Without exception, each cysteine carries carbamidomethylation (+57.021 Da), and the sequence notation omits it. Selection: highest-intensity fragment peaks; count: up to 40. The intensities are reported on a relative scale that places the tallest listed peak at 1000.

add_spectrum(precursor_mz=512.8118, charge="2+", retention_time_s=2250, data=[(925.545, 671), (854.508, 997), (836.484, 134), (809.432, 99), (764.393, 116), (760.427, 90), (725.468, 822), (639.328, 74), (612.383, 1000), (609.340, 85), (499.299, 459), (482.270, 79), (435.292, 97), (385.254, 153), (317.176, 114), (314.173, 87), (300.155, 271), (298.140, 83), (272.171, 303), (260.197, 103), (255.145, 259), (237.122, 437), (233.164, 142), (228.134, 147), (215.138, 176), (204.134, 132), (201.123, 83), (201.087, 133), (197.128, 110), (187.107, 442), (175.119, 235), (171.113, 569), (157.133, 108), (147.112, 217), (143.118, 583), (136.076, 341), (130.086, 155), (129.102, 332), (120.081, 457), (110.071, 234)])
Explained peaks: {"y1+": 175.119, "y2+": 272.171, "y3+": 385.254, "y4+": 499.299, "y5+": 612.383, "y6+": 725.468, "y7+": 854.508, "y8+": 925.545, "b2+": 171.113, "b3+": 300.155, "y2-NH3+": 255.145, "y4-NH3+": 482.270, "a2+": 143.118, "AE internal": 201.087, "LN internal": 228.134, "AEI internal": 314.173}
What it could be:
#1 VAEILNIPR (99%)
Modifications: none | Theoretical neutral mass: 1023.6077 Da | Error: +1.3 ppm | Explained intensity: 61% | Species: Apis mellifera | Measured neutral mass: 1023.609 Da

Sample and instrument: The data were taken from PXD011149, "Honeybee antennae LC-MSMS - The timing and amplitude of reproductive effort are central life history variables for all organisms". Sample source (organism): Apis mellifera. Protease: trypsin. MS instrument: Q Exactive.